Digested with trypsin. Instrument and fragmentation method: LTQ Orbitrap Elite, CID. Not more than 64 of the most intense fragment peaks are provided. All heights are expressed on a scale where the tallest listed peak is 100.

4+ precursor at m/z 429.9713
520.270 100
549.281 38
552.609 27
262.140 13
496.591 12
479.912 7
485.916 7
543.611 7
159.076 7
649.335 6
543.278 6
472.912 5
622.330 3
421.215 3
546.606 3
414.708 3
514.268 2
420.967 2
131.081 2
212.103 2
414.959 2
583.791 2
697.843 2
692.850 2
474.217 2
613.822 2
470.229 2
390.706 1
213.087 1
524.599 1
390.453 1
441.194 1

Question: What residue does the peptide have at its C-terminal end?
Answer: Lysine, written K.

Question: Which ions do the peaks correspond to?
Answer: y14(3+) = 520.270; y15(3+) = 549.281; y2 = 262.140; y13(3+) = 496.591; b14(3+) = 485.916; b2 = 159.076; y12(3+) = 472.912; b12(2+) = 622.330; a2 = 131.081; b3-H2O = 212.103; y10(2+) = 583.791; y4 = 474.217; b12-NH3(2+) = 613.822; y8(2+) = 470.229; y14(4+) 13C = 390.706; internal-PD = 213.087; y14(4+) = 390.453

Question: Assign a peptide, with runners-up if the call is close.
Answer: ASAALHNIIHSQPDDK - 0.99